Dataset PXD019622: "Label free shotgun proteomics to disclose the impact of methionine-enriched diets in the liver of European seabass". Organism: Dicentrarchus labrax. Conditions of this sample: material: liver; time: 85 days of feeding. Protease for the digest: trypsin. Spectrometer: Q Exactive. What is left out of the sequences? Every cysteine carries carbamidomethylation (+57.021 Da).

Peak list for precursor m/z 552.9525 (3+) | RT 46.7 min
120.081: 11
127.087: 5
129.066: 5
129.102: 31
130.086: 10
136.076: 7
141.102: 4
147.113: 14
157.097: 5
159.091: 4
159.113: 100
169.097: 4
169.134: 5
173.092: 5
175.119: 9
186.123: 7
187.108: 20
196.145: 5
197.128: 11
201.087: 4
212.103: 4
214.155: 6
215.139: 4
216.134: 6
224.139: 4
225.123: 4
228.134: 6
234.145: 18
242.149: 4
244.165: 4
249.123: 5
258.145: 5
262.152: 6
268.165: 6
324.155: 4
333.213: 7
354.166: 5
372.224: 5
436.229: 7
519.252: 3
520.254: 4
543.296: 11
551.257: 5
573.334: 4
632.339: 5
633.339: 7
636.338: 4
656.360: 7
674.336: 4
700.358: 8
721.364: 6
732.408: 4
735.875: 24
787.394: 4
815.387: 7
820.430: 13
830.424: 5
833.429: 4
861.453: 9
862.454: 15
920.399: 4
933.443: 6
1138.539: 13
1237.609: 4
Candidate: SVAEELDRTPPEVSK
Match confidence: good
Modified residues: none
Formula: C70H117N19O27
Mass error: -0.6 ppm
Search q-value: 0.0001
Protein's organism: Dicentrarchus labrax
Measured neutral mass: 1655.836 Da
Residues whose order the peaks leave open: S1-V2, E4-T9, P10-E12
Peak identities: y(1)-H2O+ 129.102, y(1)-NH3+ 130.086, y(1)+ 147.113, a(2)+ 159.113, b(2)-H2O+ 169.097, internal AE-CO 173.092, b(2)+ 187.108, internal AE 201.087, y(2)-H2O+ 216.134, y(2)+ 234.145, b(3)+ 258.145, internal PPE 324.155, y(3)+ 333.213, y(6)+ 656.360, y(12)++ 700.358, y(13)++ 735.875